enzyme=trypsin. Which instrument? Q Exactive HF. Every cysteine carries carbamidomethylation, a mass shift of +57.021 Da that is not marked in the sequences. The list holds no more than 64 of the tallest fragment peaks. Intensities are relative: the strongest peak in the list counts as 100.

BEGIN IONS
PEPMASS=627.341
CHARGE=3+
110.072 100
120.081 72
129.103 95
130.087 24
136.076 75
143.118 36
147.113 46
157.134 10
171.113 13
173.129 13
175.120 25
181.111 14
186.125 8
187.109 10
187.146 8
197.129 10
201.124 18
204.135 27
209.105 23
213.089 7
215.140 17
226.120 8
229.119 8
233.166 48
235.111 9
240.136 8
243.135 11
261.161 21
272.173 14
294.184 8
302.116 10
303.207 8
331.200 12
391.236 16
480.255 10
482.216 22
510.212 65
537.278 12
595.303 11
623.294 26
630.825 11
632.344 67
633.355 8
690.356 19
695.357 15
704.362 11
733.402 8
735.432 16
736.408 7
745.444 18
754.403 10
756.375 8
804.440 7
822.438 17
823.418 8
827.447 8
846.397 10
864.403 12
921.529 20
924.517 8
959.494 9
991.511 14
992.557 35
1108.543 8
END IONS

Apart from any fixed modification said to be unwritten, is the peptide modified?
No, there is none to report.

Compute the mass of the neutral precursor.
1879.001 Da, obtained as 3 × (m/z − 1.00728).

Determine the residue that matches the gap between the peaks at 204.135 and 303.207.
The observed gap, 99.072, agrees with the residue mass of valine (V), 99.068.

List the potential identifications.
HANTLITAVHDSFVAVGK - 0.99

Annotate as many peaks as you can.
110.072 = imm H, 120.081 = imm F, 129.103 = y1-H2O, 130.087 = y1-NH3, 147.113 = y1, 181.111 = a2, 186.125 = y2-H2O, 187.109 = y2-NH3, 204.135 = y2, 209.105 = b2, 303.207 = y3, 480.255 = y9^2, 537.278 = b5, 630.825 = b12^2, 632.344 = b6-H2O, 695.357 = b13-H2O^2, 704.362 = b13^2, 733.402 = b7-H2O, 804.440 = b8-H2O, 822.438 = b8, 827.447 = y16-H2O^2, 921.529 = b9, 959.494 = y9

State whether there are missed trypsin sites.
The peptide contains none.

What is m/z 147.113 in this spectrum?
It is y1 at m/z 147.113: the last residue (K), charge 1+.

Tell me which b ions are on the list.
b2, b5, b8, b9, b12 and b13.

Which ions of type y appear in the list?
y1, y2, y3 and y9.